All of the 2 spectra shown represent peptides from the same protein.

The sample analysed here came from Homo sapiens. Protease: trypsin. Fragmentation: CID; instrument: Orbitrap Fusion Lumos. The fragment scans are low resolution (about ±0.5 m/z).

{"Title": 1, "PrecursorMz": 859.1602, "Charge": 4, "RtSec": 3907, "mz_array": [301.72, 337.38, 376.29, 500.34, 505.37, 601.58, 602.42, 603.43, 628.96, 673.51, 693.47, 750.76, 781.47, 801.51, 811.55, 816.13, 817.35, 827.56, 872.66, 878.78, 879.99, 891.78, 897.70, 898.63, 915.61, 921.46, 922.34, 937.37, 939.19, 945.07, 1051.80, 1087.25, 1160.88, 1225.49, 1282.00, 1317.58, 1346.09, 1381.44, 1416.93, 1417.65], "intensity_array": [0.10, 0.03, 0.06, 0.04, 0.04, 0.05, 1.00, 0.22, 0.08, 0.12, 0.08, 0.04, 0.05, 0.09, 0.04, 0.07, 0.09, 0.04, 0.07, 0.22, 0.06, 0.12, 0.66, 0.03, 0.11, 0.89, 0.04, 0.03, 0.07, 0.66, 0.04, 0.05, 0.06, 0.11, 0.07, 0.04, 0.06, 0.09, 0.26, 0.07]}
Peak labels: 376.29 = y1, 505.37 = y2, 602.42 = y3, 301.72 = y3++, 673.51 = y4, 337.38 = y4++, 801.51 = y6, 872.66 = y7, 781.47 = y13++, 500.34 = b7++, 628.96 = b10++, 693.47 = b11++, 816.13 = b13++, 1051.80 = b17++, 1087.25 = b18++, 1225.49 = b20++, 1317.58 = b22++, 1381.44 = b24++, 1416.93 = b25++, 603.43 = y3 M+1
Best hit: (tmt)-EHASC(cam)GQTGVENMQNTQAM(ox)ELAGAAPEK(tmt)
ID confidence: 98%
Other possibilities: -

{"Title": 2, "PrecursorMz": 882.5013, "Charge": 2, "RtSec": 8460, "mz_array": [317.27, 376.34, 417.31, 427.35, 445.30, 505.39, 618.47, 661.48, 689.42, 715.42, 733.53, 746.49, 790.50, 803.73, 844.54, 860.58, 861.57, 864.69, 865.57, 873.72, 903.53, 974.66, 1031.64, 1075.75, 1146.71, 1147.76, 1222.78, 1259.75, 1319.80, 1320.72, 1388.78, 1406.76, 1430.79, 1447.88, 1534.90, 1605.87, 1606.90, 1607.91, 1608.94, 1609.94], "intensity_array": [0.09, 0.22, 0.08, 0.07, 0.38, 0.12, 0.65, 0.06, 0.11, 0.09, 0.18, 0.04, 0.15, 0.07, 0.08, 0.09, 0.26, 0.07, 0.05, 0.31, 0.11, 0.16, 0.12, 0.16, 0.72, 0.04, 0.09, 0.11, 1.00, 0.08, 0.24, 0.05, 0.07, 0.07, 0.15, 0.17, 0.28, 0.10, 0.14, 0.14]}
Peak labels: 376.34 = y1, 505.39 = y2, 618.47 = y3, 733.53 = y4, 861.57 = y5, 974.66 = y6, 1075.75 = y7, 1222.78 = y8, 1319.80 = y9, 1447.88 = y10, 317.27 = b1, 445.30 = b2, 689.42 = b4, 790.50 = b5, 903.53 = b6, 1031.64 = b7, 1146.71 = b8, 1259.75 = b9, 1388.78 = b10, 844.54 = y5-NH3, 1430.79 = y10-NH3, 427.35 = b2-H2O, 417.31 = a2, 661.48 = a4, 715.42 = y4-H2O or y10-H2O++, 873.72 = p-H2O++, 1147.76 = b8 M+1, 1320.72 = y9 M+1
Best hit: (tmt)-SQPFTLQDLEK(tmt)
ID confidence: 99%
Other possibilities: -

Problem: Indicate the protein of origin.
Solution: Midasin (MDN1, Q9NU22).